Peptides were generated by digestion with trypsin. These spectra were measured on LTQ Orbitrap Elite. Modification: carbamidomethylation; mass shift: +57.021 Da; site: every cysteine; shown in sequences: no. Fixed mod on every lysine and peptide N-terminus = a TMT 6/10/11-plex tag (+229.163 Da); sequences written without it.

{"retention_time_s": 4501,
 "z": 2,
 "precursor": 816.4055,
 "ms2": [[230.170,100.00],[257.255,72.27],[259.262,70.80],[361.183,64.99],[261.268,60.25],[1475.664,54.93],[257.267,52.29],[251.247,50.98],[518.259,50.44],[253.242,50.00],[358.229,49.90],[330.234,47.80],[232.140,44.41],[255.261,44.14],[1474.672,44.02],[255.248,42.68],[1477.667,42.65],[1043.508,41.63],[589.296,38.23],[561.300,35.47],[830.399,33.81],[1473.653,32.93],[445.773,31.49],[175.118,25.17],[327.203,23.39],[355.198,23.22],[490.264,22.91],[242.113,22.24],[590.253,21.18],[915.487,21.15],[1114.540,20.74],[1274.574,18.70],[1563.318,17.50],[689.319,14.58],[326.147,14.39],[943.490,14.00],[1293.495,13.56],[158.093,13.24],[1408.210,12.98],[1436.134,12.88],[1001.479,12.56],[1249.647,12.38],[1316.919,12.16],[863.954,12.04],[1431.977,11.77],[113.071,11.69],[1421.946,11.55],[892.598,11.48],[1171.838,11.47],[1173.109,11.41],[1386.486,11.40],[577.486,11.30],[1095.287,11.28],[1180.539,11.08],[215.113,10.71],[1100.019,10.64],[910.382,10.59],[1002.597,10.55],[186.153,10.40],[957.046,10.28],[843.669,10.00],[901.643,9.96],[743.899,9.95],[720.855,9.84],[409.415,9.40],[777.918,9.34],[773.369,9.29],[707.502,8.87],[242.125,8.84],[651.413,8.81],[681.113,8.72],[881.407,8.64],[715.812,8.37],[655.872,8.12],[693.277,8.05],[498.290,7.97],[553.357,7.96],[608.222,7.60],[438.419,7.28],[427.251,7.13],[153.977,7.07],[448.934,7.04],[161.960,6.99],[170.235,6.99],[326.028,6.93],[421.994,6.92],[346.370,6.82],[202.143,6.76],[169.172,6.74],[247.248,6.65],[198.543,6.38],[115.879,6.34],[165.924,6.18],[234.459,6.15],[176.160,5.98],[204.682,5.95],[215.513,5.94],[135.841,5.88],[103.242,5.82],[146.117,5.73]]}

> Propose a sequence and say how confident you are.
* QCAPSGIVGGDEGR [0.99]

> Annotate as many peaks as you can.
158.093 -> y1-NH3 | 175.118 -> y1 | 215.113 -> y2-NH3 | 230.170 -> tag ion | 232.140 -> y2 | 242.113 -> internal PSG | 327.203 -> internal GIVG | 330.234 -> a1 | 355.198 -> internal PSGI | 358.229 -> b1 | 361.183 -> y3 | 490.264 -> a2 | 518.259 -> b2 | 561.300 -> a3 | 589.296 -> b3 | 590.253 -> y6 | 689.319 -> y7 | 830.399 -> b6 | 915.487 -> a7 | 943.490 -> b7 | 1043.508 -> y11 | 1114.540 -> y12 | 1274.574 -> y13

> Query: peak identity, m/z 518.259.
m/z 518.259: b2, the first 2 residues (QC), charge 1+.

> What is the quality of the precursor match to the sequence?
The calculated value is m/z 816.4041, and the resulting error is +1.7 ppm.